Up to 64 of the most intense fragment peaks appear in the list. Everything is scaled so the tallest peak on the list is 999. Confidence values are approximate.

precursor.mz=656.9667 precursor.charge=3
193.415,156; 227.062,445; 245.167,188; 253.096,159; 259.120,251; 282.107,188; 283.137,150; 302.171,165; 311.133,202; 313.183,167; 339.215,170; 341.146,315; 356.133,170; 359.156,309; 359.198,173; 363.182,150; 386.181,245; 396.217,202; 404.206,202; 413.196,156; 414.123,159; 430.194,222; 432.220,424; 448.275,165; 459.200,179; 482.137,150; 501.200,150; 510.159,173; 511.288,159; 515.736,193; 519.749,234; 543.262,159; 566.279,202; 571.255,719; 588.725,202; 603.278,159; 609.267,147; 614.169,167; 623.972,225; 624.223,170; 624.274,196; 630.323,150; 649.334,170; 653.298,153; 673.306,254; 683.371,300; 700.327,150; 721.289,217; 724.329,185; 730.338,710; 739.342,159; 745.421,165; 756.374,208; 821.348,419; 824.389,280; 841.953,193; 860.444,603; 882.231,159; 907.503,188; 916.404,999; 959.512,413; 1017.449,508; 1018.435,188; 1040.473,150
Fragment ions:
730.338  y7
430.194  y8++ +E
916.404  y9 +G
1017.449  y10 +T
359.156  b3 +ETQ
341.146  b3-H2O
571.255  b5-H2O
821.348  b7-H2O
302.171  int SIT
Candidate: ETQMVYSITGEGADQDPK [90%]
Modified residues: none | Monoisotopic mass: 1967.8782 Da | Explained intensity: 28%

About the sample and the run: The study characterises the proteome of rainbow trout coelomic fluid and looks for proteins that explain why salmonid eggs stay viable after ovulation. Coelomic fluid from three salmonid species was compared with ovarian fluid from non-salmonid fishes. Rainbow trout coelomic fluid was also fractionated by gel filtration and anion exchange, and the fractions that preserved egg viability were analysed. Digestion: trypsin. The measurements were made on timsTOF Pro.